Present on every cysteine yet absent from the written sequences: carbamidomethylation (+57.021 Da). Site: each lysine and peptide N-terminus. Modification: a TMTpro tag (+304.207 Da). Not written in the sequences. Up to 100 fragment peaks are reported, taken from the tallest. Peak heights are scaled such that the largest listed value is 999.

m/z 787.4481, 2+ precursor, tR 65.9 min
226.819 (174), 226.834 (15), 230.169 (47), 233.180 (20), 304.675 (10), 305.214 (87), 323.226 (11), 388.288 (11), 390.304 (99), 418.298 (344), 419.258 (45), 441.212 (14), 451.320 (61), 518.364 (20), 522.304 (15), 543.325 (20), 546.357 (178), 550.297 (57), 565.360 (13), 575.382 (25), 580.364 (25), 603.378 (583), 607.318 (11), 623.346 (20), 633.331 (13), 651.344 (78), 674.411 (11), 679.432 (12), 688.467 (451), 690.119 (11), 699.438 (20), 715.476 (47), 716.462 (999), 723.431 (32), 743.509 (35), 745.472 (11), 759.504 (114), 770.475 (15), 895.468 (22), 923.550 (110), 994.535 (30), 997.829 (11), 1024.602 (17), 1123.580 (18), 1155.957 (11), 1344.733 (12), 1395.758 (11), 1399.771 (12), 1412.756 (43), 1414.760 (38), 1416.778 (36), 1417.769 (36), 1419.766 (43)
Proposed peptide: NMTPFVEK
P(correct): 0.90
Error: -0.9 ppm | Backbone bonds with an ion: 6 of 7 | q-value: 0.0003 | From protein: Putative oxidoreductase (Bd0037, Q6MRN8) | Observed mass: 1572.882 Da | Residues whose order the peaks leave open: P4-F5
Peak identities:
ion	m/z
y5	923.550
whole tag	305.214
b3	651.344
y1	451.320
b2	550.297
b1	419.258
b6	994.535
y2	580.364
b5	895.468
a3	623.346
b7	1123.580
y6	1024.602
a2	522.304
b3-H2O	633.331
y3	679.432

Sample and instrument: Material from Bdellovibrio bacteriovorus HD100 was analysed. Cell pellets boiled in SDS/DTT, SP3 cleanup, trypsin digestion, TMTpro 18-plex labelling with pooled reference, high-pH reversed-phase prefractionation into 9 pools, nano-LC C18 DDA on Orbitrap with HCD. The sample: strain: HD100 and K-12 MG1655; material: cell pellet; genotype: wild type; medium: Ca/HEPES buffer. Proteolytic enzyme: trypsin. Analysis was carried out on Orbitrap Fusion Lumos.